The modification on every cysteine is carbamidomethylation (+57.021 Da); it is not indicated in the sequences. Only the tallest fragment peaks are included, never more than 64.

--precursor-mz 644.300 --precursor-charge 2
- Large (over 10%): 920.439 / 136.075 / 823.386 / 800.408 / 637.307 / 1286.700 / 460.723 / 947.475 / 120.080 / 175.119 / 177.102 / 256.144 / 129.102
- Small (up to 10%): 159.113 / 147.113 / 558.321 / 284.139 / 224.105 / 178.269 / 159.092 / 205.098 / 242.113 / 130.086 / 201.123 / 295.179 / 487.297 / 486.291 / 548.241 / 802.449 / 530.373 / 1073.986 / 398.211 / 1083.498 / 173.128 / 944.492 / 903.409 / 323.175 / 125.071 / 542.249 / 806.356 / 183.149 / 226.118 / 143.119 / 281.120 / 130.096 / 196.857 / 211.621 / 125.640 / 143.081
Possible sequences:
  GFYPWGQYNR - 99%
Explained intensity: 60% | Backbone bonds with an ion: 5 of 9 | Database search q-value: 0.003 | Order not shown by the fragments: G1-F2, G6-N9
Identified fragments: y7 (920.439), imm(Y) (136.075), y6 (823.386), y5 (637.307), y7^2+ (460.723), imm(F) (120.080), y1 (175.119), a2 (177.102), PW-28 internal (256.144), PW internal (284.139), imm(W) (159.092), b2 (205.098), y8 (1083.498), y7-17 (903.409), y6-17 (806.356)

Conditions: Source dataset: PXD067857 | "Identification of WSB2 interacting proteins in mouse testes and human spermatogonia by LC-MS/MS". Organisms in this study: Homo sapiens and Mus musculus. Recorded for this sample: material: testis lysate; treatment: control IgG pull-down. For digestion, trypsin was used. Mass spectrometer: Orbitrap Fusion Lumos. These are deconvoluted peaks, so an ion of higher charge, the precursor included, can appear at its 1+ m/z.